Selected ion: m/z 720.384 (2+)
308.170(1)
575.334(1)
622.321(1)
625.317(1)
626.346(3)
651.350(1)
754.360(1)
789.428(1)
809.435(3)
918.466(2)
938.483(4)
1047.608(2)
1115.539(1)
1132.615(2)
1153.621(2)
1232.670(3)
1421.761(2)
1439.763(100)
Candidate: AHVK[hydroxyisobutyryl]ELDSWLR
Match probability: 0.40
Could also be: none close
Explained peaks:
308.170(1) <b3>
575.334(1) <?>
622.321(1) <?>
625.317(1) <?>
626.346(3) <?>
651.350(1) <b5>
754.360(1) <?>
789.428(1) <y6>
809.435(3) <?>
918.466(2) <y7>
938.483(4) <?>
1047.608(2) <?>
1115.539(1) <?>
1132.615(2) <y8>
1153.621(2) <?>
1232.670(3) <?>
1421.761(2) <?>
1439.763(100) <parent>

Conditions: The sample is from Mus musculus. Recorded for this sample: material: kidney. Digestion protease: trypsin. Measurements were performed with timsTOF Pro as the instrument. Fragments with a clear isotope pattern were recalculated as singly charged ions.